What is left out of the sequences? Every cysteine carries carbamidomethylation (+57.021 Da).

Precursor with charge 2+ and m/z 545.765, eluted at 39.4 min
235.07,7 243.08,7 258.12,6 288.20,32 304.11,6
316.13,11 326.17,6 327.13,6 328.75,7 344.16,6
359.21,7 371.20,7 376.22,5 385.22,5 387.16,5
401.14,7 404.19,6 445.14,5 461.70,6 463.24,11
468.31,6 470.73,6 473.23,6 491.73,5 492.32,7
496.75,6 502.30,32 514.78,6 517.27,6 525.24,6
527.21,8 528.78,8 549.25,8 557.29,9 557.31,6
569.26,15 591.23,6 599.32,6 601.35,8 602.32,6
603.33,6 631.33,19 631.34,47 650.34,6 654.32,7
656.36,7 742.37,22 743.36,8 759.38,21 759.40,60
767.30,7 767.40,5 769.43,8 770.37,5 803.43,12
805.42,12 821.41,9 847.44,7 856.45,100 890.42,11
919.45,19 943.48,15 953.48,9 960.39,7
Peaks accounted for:
b2: 235.07
y2: 288.20
y6-H2O 2+: 371.20
y3-H2O: 385.22
y8-H2O 2+: 463.24
y4: 502.30
int PQEVD: 569.26
y5: 631.34
y6-NH3: 742.37
y6: 759.40
y7: 856.45
y8: 943.48
Rank 1: M(ox)SPQEVDLR
Certainty: 0.99
Modifications: oxidation on M1; Molecular formula: C44H75N13O17S; Calculated monoisotopic mass: 1089.5125 Da; Bonds covered: 6 of 8; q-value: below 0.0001; Precursor neutral mass: 1089.515 Da; Stretches of unproven order: V6-D7, L8-R9

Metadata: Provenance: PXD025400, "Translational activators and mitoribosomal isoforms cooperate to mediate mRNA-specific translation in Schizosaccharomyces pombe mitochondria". The sample was obtained from Schizosaccharomyces pombe 927. Sample details: material: mitochondria; extract: anti-cMyc immunoprecipitate. Proteolysis was carried out with trypsin. Spectra were acquired on timsTOF Pro.